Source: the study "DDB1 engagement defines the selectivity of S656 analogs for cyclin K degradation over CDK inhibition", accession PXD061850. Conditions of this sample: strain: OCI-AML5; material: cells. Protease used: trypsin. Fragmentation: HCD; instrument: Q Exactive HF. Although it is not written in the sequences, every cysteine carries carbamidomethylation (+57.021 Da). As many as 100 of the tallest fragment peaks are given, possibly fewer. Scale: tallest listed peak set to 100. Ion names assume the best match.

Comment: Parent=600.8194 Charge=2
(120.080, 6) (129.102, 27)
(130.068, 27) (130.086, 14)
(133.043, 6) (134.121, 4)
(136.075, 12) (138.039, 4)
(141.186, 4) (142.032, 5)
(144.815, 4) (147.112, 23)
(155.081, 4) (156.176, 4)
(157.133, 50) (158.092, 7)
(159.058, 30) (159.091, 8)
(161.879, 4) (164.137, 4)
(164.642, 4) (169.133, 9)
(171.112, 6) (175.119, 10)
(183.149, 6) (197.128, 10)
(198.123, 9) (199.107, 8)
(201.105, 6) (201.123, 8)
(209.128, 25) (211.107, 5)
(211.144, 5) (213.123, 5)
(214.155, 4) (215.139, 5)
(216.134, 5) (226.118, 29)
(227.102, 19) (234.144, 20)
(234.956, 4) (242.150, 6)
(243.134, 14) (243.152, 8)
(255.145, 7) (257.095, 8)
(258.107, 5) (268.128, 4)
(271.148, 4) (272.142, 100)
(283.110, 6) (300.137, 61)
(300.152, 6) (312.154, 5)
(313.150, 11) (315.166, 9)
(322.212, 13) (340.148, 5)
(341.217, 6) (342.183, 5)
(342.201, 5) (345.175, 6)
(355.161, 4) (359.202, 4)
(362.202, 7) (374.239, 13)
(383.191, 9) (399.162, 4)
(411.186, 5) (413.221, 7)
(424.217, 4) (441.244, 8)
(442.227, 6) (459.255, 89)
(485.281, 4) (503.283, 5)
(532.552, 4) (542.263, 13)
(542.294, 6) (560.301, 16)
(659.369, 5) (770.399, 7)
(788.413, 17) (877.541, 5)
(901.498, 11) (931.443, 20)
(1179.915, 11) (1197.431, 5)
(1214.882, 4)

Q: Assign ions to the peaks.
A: {"y1 +K": 147.11, "y2 +S": 234.14, "y3 +Q": 362.20, "y4 +P": 459.26, "y5 +T": 560.30, "y6 +V": 659.37, "y7 +E": 788.41, "y8 +I": 901.50, "b2 +[+26.0157]-LC": 300.14, "b3 +I": 413.22, "b4 +E": 542.26, "y1-H2O": 129.10, "y1-NH3": 130.09, "y2-H2O": 216.13, "y3-NH3": 345.18, "y4-H2O": 441.24, "y4-NH3": 442.23, "y5-H2O": 542.29, "y7-H2O": 770.40, "a2": 272.14, "internal-TP-CO": 171.11, "internal-PQ-CO": 198.12, "internal-TP": 199.11, "internal-VT": 201.12, "internal-IE-CO": 215.14, "internal-PQ": 226.12, "internal-IE": 243.13, "internal-PQS": 313.15, "internal-IEV": 342.20, "imm C(cam)": 133.04}

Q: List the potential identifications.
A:
#1 [+26.0157]-LCIEVTPQSK (confidence 0.90)

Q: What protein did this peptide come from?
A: ATP-binding cassette sub-family E member 1 (ABCE1, P61221), residues 37 to 46.

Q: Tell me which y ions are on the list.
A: y1, y2, y3, y4, y5, y6, y7 and y8.